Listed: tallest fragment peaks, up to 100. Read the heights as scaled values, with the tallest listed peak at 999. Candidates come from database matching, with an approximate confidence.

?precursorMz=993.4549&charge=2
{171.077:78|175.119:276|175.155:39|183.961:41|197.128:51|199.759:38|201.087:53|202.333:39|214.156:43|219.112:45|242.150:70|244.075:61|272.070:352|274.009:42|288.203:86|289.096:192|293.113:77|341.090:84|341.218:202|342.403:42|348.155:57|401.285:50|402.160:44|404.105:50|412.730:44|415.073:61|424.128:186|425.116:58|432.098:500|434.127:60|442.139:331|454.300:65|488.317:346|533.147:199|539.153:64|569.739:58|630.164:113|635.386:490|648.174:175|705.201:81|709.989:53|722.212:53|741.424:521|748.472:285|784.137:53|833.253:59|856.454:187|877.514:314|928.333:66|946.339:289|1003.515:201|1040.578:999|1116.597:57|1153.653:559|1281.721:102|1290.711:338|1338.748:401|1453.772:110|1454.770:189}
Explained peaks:
m/z 175.119: y(1)
m/z 288.203: y(2)
m/z 401.285: y(3)
m/z 488.317: y(4)
m/z 635.386: y(5)
m/z 748.472: y(6)
m/z 877.514: y(7)
m/z 1040.578: y(8)
m/z 1153.653: y(9)
m/z 1281.721: y(10)
m/z 1338.748: y(11)
m/z 1453.772: y(12)
m/z 272.070: b(2)
m/z 432.098: b(3)
m/z 533.147: b(4)
m/z 648.174: b(5)
m/z 705.201: b(6)
m/z 833.253: b(7)
m/z 946.339: b(8)
m/z 415.073: b(3)-NH3
m/z 630.164: b(5)-H2O
m/z 928.333: b(8)-H2O
m/z 244.075: a(2)
m/z 404.105: a(3)
m/z 214.156: internal-QI-CO
m/z 242.150: internal-QI
m/z 293.113: internal-YE
m/z 402.160: internal-TDGQ
m/z 1454.770: y(12) 13C
Interpretation: C(cam)Q(-nh3)C(cam)TDGQIYEIFSLIR
Est. probability: 0.75
Also possible: none
Neutral mass: 1984.895 Da

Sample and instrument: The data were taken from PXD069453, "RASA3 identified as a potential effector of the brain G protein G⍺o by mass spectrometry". organism=Mus musculus. The proteins underwent trypsin digestion. Fragmentation was carried out by HCD, with Q Exactive Plus as the instrument.